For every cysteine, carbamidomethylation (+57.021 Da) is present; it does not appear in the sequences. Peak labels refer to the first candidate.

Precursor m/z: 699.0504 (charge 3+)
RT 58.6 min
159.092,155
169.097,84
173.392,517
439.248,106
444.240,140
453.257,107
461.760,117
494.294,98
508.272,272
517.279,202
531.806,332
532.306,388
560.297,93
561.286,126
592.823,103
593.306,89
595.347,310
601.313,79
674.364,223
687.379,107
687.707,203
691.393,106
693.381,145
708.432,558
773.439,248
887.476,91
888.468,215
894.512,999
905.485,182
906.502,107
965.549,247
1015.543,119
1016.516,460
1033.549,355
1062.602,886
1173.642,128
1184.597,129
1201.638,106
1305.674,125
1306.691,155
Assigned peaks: y4 = 494.29; y5 +T = 595.35; y6 +I = 708.43; y7 +W = 894.51; y8 +A = 965.55; y9 +P = 1062.60; y9(2+) = 531.81; y11 +DQ = 1305.67; b6 = 691.39; b8 +VD = 905.49; b9 +Q = 1033.55; b9(2+) = 517.28; b11 +PA = 1201.64; y7-NH3(2+) = 439.25; y10-NH3 = 1173.64; b5-H2O = 560.30; b5-NH3 = 561.29; b6-NH3 = 674.36; b7-NH3 = 773.44; b8-H2O = 887.48; b8-NH3 = 888.47; b8-H2O(2+) = 444.24; b9-H2O = 1015.54; b9-NH3 = 1016.52; b9-H2O(2+) = 508.27; b11-NH3 = 1184.60; parent-NH3(3+) = 693.38; int. PA = 169.10; imm. W = 159.09; y9(2+) iso1 = 532.31
Proposed sequence: QALQHLVDQPAWITSFLK (99%)
Theoretical neutral mass: 2094.1262 Da
Precursor error: +1.5 ppm
Matched intensity: 83%
Cleavages seen: 9 of 17
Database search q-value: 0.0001
Protein match: Periplasmic oligopeptide-binding protein (oppA, A0A0D8FXN5)
Position in protein: 373-390
Neutral mass: 2094.129 Da

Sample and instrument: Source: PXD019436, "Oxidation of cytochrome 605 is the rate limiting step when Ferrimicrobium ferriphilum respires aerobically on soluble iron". The sample analysed here came from Ferrimicrobium acidiphilum DSM 19497. Experimental condition: run type: fraction series; strain: DSM 19497; material: cells; fraction: basic reverse phase fraction 05. The proteins underwent trypsin digestion. Spectra from Orbitrap Fusion, fragmentation method HCD.